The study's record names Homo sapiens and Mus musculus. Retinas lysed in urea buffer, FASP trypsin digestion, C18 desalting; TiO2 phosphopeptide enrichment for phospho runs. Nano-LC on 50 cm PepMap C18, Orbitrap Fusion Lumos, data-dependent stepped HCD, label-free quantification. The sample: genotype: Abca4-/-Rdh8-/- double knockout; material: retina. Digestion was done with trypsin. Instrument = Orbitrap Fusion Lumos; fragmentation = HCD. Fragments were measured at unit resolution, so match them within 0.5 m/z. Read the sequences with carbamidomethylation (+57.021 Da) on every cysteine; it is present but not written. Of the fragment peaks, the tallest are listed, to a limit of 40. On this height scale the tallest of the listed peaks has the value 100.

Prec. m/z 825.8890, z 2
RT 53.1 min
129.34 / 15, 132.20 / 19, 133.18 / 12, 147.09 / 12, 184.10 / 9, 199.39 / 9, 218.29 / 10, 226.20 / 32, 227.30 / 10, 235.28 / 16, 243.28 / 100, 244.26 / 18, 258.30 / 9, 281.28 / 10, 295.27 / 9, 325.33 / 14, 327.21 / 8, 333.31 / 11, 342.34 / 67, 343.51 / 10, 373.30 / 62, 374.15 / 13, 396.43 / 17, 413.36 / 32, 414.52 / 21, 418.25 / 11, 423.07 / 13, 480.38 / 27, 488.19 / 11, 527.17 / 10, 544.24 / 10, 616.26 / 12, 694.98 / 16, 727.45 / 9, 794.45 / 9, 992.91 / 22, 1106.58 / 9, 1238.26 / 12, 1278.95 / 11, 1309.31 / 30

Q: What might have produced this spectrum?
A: DFCEQLLEKDPEK [99%]

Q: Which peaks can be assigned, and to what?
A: {"147.09": "y1", "373.30": "y3 or y6^2+", "423.07": "b3", "488.19": "y4", "616.26": "y5", "694.98": "y11^2+"}

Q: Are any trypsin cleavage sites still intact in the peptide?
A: n = 1; after K9.

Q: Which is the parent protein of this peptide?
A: Rhodopsin kinase GRK1 (Grk1, Q9WVL4, Mus musculus), residues 425 to 437.

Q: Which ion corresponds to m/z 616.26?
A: m/z 616.26, ion y5, the last 5 residues (KDPEK), charge 1+.

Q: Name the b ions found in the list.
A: b3.